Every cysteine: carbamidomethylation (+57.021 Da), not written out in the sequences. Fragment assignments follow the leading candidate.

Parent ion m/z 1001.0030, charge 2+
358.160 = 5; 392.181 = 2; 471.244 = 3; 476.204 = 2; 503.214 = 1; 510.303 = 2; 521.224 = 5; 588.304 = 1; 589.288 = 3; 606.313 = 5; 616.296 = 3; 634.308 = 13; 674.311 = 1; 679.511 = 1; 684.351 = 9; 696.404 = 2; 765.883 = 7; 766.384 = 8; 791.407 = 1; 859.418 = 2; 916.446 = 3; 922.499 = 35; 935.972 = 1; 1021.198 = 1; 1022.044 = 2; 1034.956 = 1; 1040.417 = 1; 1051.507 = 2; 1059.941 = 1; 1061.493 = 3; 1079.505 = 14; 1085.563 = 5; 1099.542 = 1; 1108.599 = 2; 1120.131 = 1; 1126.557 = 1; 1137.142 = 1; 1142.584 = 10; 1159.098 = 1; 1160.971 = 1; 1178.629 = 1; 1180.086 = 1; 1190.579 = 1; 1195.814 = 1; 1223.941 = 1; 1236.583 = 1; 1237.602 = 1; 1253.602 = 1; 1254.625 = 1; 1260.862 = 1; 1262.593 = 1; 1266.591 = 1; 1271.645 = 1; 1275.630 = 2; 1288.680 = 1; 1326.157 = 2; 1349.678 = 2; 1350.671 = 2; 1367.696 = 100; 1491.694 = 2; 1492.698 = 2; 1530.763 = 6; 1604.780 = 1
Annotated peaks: 510.30 [y4] | 696.40 [y6 +SV] | 922.50 [y8 +PE] | 1085.56 [y9 +Y] | 1142.58 [y10 +G] | 1367.70 [y12 +PQ] | 684.35 [y12(2+)] | 1530.76 [y13 +Y] | 765.88 [y13(2+)] | 358.16 [b3 +LDE] | 471.24 [b4 +L] | 634.31 [b5 +Y] | 859.42 [b7 +PQ] | 916.45 [b8 +G] | 1079.51 [b9 +Y] | 1491.69 [b13] | 1604.78 [b14 +I] | 1349.68 [y12-H2O] | 1350.67 [y12-NH3] | 616.30 [b5-H2O] | 1061.49 [b9-H2O] | 606.31 [a5] | 1051.51 [a9] | 521.22 [DELY internal] | 766.38 [y13(2+)+i] | 1492.70 [b13+i]
Best candidate: LDELYPQGYPESVIQHL
Match probability: 99%
Theoretical neutral mass: 1999.9891 Da | Mass error: +1.2 ppm | Intensity explained: 83% | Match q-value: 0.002 | Source protein: Mesothelin (MSLN, Q13421) | Residues: 356-372 | Organism: Homo sapiens | Observed mass: 1999.991 Da | Specificity: one end was not made by the enzyme

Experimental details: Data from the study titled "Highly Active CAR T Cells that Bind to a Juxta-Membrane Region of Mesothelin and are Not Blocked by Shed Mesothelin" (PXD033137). Taxon: Homo sapiens. Recorded for this sample: material: ascites; extract: anti-MSLN affinity-purified shed MSLN, trypsin digest; fraction: fraction 2. Cleaved with trypsin. The instrument in this experiment was Orbitrap Fusion.